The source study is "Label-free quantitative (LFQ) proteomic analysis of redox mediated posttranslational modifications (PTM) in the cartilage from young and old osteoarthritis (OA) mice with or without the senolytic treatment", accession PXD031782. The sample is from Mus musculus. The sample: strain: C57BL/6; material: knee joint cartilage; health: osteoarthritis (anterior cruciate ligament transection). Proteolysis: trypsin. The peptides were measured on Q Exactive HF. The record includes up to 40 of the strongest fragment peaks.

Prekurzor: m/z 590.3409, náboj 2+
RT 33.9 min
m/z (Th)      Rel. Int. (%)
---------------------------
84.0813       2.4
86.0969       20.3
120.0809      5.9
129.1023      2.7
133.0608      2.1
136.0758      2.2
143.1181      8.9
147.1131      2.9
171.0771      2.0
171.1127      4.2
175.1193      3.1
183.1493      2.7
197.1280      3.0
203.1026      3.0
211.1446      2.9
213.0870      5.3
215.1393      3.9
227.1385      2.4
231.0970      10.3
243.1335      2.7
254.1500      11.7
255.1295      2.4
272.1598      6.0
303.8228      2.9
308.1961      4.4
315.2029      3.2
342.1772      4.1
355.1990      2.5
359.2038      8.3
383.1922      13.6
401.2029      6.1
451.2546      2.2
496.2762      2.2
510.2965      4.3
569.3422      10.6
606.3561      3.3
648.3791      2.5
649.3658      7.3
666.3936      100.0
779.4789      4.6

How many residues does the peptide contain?
It contains 11 residues.

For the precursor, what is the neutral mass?
Taking the proton mass 1.00728 off the m/z and then multiplying by 2 gives 1178.667 Da.

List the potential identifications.
1) GLTEIPPIPSR	very strong

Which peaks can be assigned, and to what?
86.0969 is imm. L/I; 143.1181 is a2; 171.1127 is b2; 175.1193 is y1; 183.1493 is internal-IP-CO; 197.1280 is internal-LT-H2O; 203.1026 is internal-TE-CO; 211.1446 is internal-IP; 213.0870 is internal-TE-H2O; 215.1393 is internal-LT; 231.0970 is internal-TE; 243.1335 is internal-EI; 254.1500 is b3-H2O; 272.1598 is b3; 308.1961 is internal-IPP; 342.1772 is y3-NH3; 359.2038 is y3; 383.1922 is b4-H2O; 401.2029 is b4; 496.2762 is b5-H2O; 569.3422 is y5; 648.3791 is y6-H2O; 649.3658 is y6-NH3; 666.3936 is y6; 779.4789 is y7

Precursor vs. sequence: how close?
Compared with the calculated m/z (590.3402), the error amounts to +1.1 ppm.

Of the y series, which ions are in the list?
y1, y3, y5, y6 and y7.